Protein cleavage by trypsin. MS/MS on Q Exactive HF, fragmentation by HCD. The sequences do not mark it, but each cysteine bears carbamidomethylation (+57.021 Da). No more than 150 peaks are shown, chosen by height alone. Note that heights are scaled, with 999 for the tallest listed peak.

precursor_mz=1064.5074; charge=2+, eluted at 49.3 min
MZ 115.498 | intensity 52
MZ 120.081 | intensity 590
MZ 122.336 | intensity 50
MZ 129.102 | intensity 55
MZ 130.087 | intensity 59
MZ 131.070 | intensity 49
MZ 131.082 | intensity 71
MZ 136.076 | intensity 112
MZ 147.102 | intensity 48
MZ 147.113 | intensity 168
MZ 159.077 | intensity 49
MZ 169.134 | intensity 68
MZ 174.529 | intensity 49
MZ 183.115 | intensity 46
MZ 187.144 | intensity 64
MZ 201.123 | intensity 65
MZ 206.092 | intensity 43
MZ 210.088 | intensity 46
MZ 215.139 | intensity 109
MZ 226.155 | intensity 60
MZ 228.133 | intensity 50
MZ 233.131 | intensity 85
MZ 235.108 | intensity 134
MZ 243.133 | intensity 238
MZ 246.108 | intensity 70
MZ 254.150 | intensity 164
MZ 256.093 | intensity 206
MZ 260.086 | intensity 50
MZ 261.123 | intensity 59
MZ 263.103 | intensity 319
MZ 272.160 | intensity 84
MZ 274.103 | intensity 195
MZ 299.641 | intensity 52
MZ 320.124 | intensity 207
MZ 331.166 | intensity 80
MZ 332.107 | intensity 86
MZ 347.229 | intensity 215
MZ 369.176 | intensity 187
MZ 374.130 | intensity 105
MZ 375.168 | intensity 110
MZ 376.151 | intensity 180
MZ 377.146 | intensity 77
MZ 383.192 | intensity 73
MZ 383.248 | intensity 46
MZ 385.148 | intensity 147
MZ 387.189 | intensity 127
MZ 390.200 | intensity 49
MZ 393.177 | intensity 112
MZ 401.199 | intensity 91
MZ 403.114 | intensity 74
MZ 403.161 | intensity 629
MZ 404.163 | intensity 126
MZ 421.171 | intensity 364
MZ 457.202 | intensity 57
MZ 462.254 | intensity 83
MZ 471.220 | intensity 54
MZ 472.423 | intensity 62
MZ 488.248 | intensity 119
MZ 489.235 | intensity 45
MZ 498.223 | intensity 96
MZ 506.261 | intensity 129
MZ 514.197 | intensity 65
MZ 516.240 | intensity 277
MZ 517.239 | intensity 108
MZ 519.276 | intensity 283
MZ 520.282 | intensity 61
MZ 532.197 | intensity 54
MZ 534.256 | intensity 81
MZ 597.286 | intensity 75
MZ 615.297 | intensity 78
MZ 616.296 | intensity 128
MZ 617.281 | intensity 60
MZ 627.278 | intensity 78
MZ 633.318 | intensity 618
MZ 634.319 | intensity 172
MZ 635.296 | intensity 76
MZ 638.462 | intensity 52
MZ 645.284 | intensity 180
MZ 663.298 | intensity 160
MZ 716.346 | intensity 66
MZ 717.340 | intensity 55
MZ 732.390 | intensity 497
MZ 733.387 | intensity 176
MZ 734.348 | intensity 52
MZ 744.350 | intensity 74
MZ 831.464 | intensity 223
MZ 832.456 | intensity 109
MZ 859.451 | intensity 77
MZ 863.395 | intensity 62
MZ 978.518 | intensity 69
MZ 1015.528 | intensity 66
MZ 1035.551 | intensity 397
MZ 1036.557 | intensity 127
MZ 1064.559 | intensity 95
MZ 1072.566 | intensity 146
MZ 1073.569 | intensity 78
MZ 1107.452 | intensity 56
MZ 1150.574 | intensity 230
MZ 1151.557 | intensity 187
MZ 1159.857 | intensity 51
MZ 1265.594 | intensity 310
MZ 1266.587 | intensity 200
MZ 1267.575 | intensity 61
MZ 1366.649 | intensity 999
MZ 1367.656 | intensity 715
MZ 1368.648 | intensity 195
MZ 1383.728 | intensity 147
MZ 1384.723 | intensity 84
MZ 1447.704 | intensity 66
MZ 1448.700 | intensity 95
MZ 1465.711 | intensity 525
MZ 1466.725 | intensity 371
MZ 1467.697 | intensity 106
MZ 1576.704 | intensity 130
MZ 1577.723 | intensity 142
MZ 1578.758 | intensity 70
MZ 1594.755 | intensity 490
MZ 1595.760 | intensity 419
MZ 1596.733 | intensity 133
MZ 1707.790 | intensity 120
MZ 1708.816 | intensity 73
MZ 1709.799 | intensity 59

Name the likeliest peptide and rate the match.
{"FDGTIEVTDDGFVVNGDSIK": "99%"}

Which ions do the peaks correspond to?
120.081 (imm(F)) | 129.102 (y1-H2O+) | 130.087 (y1-NH3+) | 131.082 (internal GT-CO) | 147.113 (y1+) | 159.077 (internal GT) | 187.144 (internal TI-CO) | 201.123 (internal VT) | 215.139 (internal TI) | 235.108 (a2+) | 243.133 (internal IE) | 254.150 (internal GTI-H2O) | 256.093 (internal DGT-H2O) | 260.086 (internal GDS) | 263.103 (b2+) | 272.160 (internal GTI) | 274.103 (internal DGT) | 320.124 (b3+) | 332.107 (internal TDD) | 347.229 (y3+) | 374.130 (internal NGDS) | 387.189 (internal DGTI) | 393.177 (a4+) | 403.161 (b4-H2O+) | 404.163 (b4-H2O+ isotope) | 421.171 (b4+) | 462.254 (y4+) | 506.261 (a5+) | 516.240 (b5-H2O+) | 517.239 (b5-H2O+ isotope) | 519.276 (y5+) | 520.282 (y5+ isotope) | 534.256 (b5+) | 616.296 (y6-NH3+) | 633.318 (y6+) | 634.319 (y6+ isotope) | 645.284 (b6-H2O+) | 663.298 (b6+) | 732.390 (y7+) | 733.387 (y7+ isotope) | 744.350 (b7-H2O+) | 831.464 (y8+) | 978.518 (y9+) | 1035.551 (y10+) | 1036.557 (y10+ isotope) | 1150.574 (y11+) | 1265.594 (y12+) | 1266.587 (y12+ isotope) | 1366.649 (y13+) | 1367.656 (y13+ isotope) | 1368.648 (y13+ 2nd isotope) | 1447.704 (y14-H2O+) | 1448.700 (y14-NH3+) | 1465.711 (y14+) | 1466.725 (y14+ isotope) | 1577.723 (y15-NH3+) | 1594.755 (y15+) | 1595.760 (y15+ isotope)

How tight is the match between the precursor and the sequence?
By calculation the m/z is 1064.5077, which means an error of -0.3 ppm.

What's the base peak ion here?
The peak at m/z 1366.649 is assigned to y13+, which represents the last 13 residues (TDDGFVVNGDSIK), charge 1+.